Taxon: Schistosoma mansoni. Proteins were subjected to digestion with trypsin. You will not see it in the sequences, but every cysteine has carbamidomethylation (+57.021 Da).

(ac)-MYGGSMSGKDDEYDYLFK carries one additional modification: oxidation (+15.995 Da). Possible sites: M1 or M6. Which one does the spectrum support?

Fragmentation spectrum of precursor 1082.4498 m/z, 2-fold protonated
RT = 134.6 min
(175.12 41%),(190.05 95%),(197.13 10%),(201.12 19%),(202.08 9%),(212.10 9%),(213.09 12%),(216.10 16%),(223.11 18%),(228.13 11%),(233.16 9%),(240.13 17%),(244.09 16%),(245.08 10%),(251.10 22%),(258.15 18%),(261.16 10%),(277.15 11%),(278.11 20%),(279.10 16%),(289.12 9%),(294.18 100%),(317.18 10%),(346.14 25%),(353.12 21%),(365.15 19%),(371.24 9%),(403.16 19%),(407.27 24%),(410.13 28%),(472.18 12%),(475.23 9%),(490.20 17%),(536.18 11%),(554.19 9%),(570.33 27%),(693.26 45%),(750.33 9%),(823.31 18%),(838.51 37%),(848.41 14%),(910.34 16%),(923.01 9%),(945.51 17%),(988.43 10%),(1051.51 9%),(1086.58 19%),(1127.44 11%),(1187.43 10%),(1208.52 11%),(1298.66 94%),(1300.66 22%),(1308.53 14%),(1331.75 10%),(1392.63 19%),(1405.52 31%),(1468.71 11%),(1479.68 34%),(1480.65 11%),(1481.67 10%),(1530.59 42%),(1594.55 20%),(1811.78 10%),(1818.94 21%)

For b1 at 190.05, b2 at 353.12 and b3 at 410.13, M1 gives a match and placement on M6 gives none. The modification sits at M1, so the peptide is (ac)-M(ox)YGGSMSGKDDEYDYLFK.

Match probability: 99%
Ions assigned: y2 (294.18); y3 (407.27); y4 (570.33); y6 (848.41); y11 (1392.63); y16 (1811.78); b1 (190.05); b2 (353.12); b3 (410.13); b5 (554.19); b11 (1187.43); b14 (1594.55); y2-NH3 (277.15); b2-CH4SO (289.12); b3-CH4SO (346.14); b4-CH4SO (403.16); b5-CH4SO (490.20); b5-H2O (536.18); internal GGS (202.08); internal YGG (278.11); internal YGGS (365.15)